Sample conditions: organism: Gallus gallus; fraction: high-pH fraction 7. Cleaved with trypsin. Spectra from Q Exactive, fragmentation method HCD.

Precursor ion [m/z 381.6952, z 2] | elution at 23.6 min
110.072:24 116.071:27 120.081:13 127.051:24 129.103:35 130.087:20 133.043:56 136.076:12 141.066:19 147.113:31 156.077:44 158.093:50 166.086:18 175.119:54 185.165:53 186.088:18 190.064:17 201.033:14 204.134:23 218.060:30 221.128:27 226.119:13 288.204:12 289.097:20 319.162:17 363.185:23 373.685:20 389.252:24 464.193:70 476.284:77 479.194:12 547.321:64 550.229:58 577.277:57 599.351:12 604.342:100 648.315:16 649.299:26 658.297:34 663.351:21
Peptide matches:
1. IVAC(cam)DGK	99%
Mods: carbamidomethylation on C4 | Molecular formula: C31H55N9O11S | Monoisotopic mass: 761.3742 Da | Mass error: +2.2 ppm | Bonds covered: 6 of 6 | Observed mass: 761.376 Da | Order not fixed by the main ion series: none
Peak assignments: 129.103 = y(1)-H2O, 130.087 = y(1)-NH3, 133.043 = imm(C(cam)), 147.113 = y(1), 185.165 = a(2), 204.134 = y(2), 319.162 = y(3), 479.194 = y(4), 550.229 = y(5), 649.299 = y(6)